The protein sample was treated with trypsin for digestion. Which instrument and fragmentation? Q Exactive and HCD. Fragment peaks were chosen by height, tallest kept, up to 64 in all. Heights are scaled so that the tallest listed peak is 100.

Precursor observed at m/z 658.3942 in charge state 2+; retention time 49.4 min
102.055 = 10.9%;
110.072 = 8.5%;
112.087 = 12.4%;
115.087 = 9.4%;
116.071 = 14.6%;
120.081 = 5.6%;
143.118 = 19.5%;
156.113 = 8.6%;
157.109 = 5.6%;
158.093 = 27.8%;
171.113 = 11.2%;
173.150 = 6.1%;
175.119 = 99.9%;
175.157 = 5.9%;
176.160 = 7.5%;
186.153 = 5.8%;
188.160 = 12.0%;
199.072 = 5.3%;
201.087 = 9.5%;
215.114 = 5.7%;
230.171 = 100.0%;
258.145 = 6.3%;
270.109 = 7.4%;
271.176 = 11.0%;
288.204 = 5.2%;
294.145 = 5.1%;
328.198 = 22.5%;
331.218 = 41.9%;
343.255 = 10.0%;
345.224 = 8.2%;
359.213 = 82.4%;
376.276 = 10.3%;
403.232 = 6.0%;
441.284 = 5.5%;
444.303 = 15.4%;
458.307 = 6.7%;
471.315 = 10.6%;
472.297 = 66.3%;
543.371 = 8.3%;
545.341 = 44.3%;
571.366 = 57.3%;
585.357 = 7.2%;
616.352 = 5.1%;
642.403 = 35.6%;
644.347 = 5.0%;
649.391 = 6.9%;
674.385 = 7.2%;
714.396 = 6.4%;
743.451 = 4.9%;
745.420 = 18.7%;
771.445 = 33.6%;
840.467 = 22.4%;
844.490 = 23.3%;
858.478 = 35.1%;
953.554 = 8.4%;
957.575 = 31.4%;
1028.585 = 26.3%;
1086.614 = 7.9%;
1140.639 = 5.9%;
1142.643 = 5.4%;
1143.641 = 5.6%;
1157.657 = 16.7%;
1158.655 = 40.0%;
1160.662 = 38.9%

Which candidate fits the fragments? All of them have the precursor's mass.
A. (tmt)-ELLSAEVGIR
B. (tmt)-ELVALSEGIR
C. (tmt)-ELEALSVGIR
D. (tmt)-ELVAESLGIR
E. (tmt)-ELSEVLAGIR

Choose D, (tmt)-ELVAESLGIR.

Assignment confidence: almost certain
Peak assignments: 175.119 is y1 | 288.204 is y2 | 345.224 is y3 | 458.307 is y4 | 545.341 is y5 | 674.385 is y6 | 745.420 is y7 | 844.490 is y8 | 957.575 is y9 | 359.213 is b1 | 472.297 is b2 | 571.366 is b3 | 642.403 is b4 | 771.445 is b5 | 858.478 is b6 | 1028.585 is b8 | 157.109 is y1-H2O | 158.093 is y1-NH3 | 271.176 is y2-NH3 | 328.198 is y3-NH3 | 441.284 is y4-NH3 | 840.467 is b6-H2O | 953.554 is b7-H2O | 331.218 is a1 | 444.303 is a2 | 543.371 is a3 | 743.451 is a5 | 649.391 is precursor-H2O(2+) | 143.118 is internal-VA-CO | 171.113 is internal-VA | 201.087 is internal-AE | 258.145 is internal-SLG | 102.055 is E immonium | 112.087 is R-NH3 immonium | 230.171 is whole tag